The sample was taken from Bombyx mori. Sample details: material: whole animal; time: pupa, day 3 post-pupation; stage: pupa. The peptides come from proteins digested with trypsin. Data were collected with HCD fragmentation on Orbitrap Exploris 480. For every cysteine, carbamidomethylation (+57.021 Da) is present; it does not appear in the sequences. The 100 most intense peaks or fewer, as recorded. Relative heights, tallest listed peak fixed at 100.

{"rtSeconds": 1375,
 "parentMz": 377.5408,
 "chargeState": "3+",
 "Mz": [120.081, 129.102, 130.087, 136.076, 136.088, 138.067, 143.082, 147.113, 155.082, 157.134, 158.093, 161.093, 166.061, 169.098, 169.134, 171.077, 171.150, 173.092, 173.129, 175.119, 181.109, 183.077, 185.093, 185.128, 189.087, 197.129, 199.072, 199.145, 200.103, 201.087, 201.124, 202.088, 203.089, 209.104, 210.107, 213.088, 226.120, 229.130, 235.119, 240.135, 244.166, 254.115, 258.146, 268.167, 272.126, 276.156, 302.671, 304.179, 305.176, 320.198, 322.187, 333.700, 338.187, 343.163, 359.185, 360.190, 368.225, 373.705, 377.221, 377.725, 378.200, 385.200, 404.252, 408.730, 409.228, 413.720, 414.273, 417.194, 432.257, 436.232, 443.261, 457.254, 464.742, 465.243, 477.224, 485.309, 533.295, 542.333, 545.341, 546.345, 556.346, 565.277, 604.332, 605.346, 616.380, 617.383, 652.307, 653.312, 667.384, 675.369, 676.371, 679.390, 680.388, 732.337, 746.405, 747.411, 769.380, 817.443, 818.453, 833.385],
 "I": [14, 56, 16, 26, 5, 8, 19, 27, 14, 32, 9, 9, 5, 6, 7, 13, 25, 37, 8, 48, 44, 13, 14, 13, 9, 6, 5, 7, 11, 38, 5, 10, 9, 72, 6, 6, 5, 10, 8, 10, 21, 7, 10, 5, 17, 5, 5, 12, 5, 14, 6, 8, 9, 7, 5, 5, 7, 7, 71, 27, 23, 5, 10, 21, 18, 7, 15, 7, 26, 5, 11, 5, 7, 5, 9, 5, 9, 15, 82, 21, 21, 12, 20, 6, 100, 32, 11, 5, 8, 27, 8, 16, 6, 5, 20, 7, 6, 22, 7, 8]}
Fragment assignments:
* 147.11 = y1 +K
* 276.16 = y2 +E
* 404.25 = y3 +K
* 533.30 = y4 +E
* 604.33 = y5 +A
* 302.67 = y5(2+)
* 675.37 = y6 +A
* 338.19 = y6(2+)
* 746.41 = y7 +A
* 373.71 = y7(2+)
* 817.44 = y8 +A
* 185.13 = b2 +LA
* 129.10 = y1-H2O
* 130.09 = y1-NH3
* 258.15 = y2-H2O
* 464.74 = y9-H2O(2+)
* 157.13 = a2
* 465.24 = y9-H2O(2+) M+1
* 676.37 = y6 M+1
* 747.41 = y7 M+1
* 818.45 = y8 M+1
Candidates, best first:
  LAEAAAAEKEK, 0.99
Mods: none; Error: +2.4 ppm; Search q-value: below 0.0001; Protein match: peptidylprolyl isomerase (101736506, A0A8R2AJI8); Residues: 33-43; Species: Bombyx mori; Neutral mass: 1129.601 Da; Residues whose order the peaks leave open: L1-A2